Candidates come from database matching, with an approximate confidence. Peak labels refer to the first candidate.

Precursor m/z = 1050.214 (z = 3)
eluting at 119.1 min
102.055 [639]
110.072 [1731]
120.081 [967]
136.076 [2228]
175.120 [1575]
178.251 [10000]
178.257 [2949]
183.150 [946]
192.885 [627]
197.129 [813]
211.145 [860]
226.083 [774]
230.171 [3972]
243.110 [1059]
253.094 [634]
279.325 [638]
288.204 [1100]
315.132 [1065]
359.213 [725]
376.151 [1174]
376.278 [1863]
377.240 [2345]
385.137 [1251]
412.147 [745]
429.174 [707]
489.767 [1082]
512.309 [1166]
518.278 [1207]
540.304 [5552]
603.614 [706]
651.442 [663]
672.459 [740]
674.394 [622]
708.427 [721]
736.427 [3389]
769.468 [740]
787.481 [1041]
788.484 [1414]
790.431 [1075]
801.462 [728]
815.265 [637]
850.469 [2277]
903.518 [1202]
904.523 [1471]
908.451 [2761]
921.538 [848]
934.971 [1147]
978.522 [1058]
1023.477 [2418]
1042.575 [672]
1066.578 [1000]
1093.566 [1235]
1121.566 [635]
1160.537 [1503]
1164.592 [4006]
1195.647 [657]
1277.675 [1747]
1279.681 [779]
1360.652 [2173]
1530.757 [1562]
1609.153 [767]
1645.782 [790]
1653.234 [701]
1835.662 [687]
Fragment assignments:
175.120	y1 +R
288.204	y2 +L
908.451	y7
1023.477	y8 +D
1160.537	y9 +H
1360.652	y11 +SL
1530.757	y13 +GI
1645.782	y14 +D
377.240	b1 +[TMT6plex]-F
540.304	b2 +Y
736.427	b4 +PV
850.469	b5 +N
978.522	b6 +Q
1164.592	b8 +GE
1277.675	b9 +I
512.309	a2
708.427	a4
197.129	int. PV
243.110	int. NQ
253.094	int. HD
315.132	int. QGE
429.174	int. NQGE
102.055	imm E
110.072	imm H
120.081	imm F
136.076	imm Y
230.171	whole tag
Match: [TMT6plex]-FYPVNQGEILIDGISLHDFSQEELR [99%]
Modifications: a TMT 6/10/11-plex tag on the N-terminus
Molecular formula: C140[13C]4H219N34[15N]O44
Monoisotopic mass: 3147.6080 Da
Matched intensity: 53%
Bond coverage: 15 of 24
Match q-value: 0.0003
Source protein: ABC transporter related (Dhaf_2848, B8FXF2)
Residues: 413-437
Taxon: Desulfitobacterium hafniense
Neutral mass: 3147.620 Da
Order taken from the database: P3-V4, G7-E8, G13-I14, S15-L16, F19-E23

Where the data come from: Sample species: Desulfitobacterium hafniense DCB-2. Sample conditions: strain: DCB-2; material: cells; extract: OFF-Gel peptide fraction; fraction: 01. Cleavage enzyme: trypsin. Mass spectrometer Orbitrap Fusion Lumos, fragmentation HCD.